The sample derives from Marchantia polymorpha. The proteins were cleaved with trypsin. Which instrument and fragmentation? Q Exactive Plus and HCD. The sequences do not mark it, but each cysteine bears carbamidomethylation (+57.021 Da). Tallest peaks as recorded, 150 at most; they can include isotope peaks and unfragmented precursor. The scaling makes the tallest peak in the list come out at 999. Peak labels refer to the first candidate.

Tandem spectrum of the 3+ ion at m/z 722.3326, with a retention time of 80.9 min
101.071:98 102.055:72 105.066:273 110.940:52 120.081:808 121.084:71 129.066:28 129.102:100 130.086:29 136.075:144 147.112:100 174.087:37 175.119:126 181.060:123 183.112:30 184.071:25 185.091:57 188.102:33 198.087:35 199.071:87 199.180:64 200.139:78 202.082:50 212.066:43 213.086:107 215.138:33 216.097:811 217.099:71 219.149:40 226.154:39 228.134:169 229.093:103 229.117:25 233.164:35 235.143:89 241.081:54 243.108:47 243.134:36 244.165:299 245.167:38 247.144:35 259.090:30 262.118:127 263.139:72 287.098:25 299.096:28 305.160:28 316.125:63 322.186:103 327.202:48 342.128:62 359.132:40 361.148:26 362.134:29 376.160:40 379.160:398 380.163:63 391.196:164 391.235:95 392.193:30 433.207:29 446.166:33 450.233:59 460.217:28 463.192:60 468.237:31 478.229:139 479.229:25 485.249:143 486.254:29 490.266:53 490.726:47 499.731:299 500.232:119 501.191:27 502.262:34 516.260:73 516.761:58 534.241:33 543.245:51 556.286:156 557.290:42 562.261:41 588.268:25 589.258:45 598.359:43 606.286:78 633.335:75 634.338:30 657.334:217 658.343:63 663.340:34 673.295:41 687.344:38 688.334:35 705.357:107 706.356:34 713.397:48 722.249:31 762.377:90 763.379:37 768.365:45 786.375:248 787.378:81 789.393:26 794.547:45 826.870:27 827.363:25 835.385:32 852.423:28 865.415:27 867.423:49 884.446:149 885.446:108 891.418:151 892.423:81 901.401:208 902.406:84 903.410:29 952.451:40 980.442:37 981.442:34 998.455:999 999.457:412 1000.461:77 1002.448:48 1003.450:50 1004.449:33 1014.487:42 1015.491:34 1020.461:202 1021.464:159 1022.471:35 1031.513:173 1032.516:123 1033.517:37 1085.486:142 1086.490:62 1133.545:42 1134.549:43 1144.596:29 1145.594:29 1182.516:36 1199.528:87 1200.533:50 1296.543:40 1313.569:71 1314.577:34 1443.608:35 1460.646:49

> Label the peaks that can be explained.
175.119 (y1) | 322.186 (y2) | 485.249 (y3) | 556.286 (y4) | 657.334 (y5) | 786.375 (y6) | 901.401 (y7) | 998.455 (y8) | 499.731 (y8^2) | 1085.486 (y9) | 543.245 (y9^2) | 1199.528 (y10) | 1313.569 (y11) | 1460.646 (y12) | 216.097 (b2) | 379.160 (b3) | 478.229 (b4) | 606.286 (b5) | 705.357 (b6) | 852.423 (b7) | 305.160 (y2-NH3) | 768.365 (y6-H2O) | 980.442 (y8-H2O) | 490.726 (y8-H2O^2) | 534.241 (y9-H2O^2) | 1296.543 (y11-NH3) | 1443.608 (y12-NH3) | 198.087 (b2-H2O) | 199.071 (b2-NH3) | 361.148 (b3-H2O) | 362.134 (b3-NH3) | 460.217 (b4-H2O) | 589.258 (b5-NH3) | 687.344 (b6-H2O) | 688.334 (b6-NH3) | 188.102 (a2) | 450.233 (a4) | 174.087 (internal NS-CO) | 184.071 (internal NS-H2O) | 185.091 (internal SP) | 200.139 (internal VQ-CO) | 202.082 (internal NS) | 213.086 (internal PD) | 219.149 (internal VF-CO) | 228.134 (internal VQ) | 229.093 (internal NN) | 235.143 (internal YV-CO) | 247.144 (internal VF) | 262.118 (internal FN) | 263.139 (internal YV) | 316.125 (internal NNS) | 327.202 (internal VQV) | 342.128 (internal PDE) | 376.160 (internal FNN) | 391.196 (internal QYV) | 463.192 (internal FNNS) | 490.266 (internal YVQV) | 101.071 (immonium Q) | 102.055 (immonium E) | 120.081 (immonium F) | 136.075 (immonium Y) | 121.084 (immonium F iso1) | 217.099 (b2 iso1) | 380.163 (b3 iso1) | 479.229 (b4 iso1) | 486.254 (y3 iso1) | 500.232 (y8^2 iso1) | 557.290 (y4 iso1) | 658.343 (y5 iso1) | 706.356 (b6 iso1) | 787.378 (y6 iso1) | 902.406 (y7 iso1) | 903.410 (y7 iso2) | 981.442 (y8-H2O iso1) | 999.457 (y8 iso1) | 1000.461 (y8 iso2) | 1086.490 (y9 iso1) | 1200.533 (y10 iso1) | 1314.577 (y11 iso1)

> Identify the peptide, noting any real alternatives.
* SQYVQVFNNSPDETAYFR | 99%
Looks chimeric with: KDLQLDGNFLEEENQFPK/3 at m/z 722.02, with 147.112 (y1) | 244.165 (y2) | 391.235 (y3) | 633.335 (y5) | 762.377 (y6) | 884.446 (b8) | 891.418 (y7) | 1020.461 (y8) | 1031.513 (b9) | 1133.545 (y9) | 1144.596 (b10)